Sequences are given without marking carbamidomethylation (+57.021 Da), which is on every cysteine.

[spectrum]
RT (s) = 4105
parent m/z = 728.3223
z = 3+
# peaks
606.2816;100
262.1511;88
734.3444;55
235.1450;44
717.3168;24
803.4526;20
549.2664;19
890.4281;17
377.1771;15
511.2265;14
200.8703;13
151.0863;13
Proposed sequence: YVYNYEAESSSGVQGTADSR [90%]
Formula: C92H135N25O37 | Error: +0.0 ppm | Backbone bonds with an ion: 6 of 19 | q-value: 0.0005 | Stretches of unproven order: Y1-S11, G12-V13, T16-A17, S19-R20
Matched peaks: 606.2816 -> y6, 262.1511 -> y2, 734.3444 -> y7, 235.1450 -> a2, 717.3168 -> y7-17, 549.2664 -> y5, 890.4281 -> y9, 377.1771 -> y3

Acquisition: Proteolytic enzyme: trypsin. Acquisition was done on Q Exactive Plus.